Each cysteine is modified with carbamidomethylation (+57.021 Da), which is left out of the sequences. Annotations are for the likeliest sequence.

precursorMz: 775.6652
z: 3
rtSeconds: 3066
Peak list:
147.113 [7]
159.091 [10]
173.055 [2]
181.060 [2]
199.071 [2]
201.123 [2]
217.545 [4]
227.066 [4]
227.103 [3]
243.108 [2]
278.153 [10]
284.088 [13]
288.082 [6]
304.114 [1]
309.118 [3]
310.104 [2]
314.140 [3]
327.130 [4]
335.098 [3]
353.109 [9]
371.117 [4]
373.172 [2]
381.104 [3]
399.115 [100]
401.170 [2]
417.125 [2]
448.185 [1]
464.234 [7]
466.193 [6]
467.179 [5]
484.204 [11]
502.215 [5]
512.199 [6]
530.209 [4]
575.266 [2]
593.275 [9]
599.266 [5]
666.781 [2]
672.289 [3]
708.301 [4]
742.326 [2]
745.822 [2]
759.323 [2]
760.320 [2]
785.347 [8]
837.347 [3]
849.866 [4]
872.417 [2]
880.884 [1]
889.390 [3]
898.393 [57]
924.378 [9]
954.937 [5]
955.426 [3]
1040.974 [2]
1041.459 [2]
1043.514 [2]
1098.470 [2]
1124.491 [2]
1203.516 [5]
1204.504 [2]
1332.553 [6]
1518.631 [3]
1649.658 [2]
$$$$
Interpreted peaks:
147.113: y1
278.153: y2
464.234: y3
593.275: y4
708.301: y5
837.347: y6
924.378: y7
1124.491: y9
785.347: y13²⁺
849.866: y14²⁺
898.393: y15²⁺
954.937: y16²⁺
1098.470: y19²⁺
417.125: b4
530.209: b5
575.266: y4-H2O
889.390: y15-H2O²⁺
227.066: b2-H2O
284.088: b3-H2O
399.115: b4-H2O
512.199: b5-H2O
502.215: a5
173.055: int N[+0.9840]G
201.123: int SL
227.103: int PE
288.082: int N[+0.9840]GD
304.114: int ESS
159.091: immonium W
Suggested sequence: EN[+0.9840]GDLPESSRDSLSEDEWMK
ID confidence: very likely
Cleavages seen: 13 of 19 | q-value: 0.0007 | From protein: Secretogranin-2 (SCG2, P20616) | Position in protein: 92-111 | Organism: Bos taurus | Observed mass: 2323.974 Da | Residues the ladder does not order: N2-D4, S8-D11, S12-L13

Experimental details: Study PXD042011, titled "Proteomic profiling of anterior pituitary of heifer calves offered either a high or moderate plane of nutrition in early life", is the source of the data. Organism of origin: Bos taurus. Sample details: material: anterior pituitary; time: 21 weeks of age. Peptides were generated by digestion with trypsin. MS instrument: Q Exactive HF | fragmentation: HCD.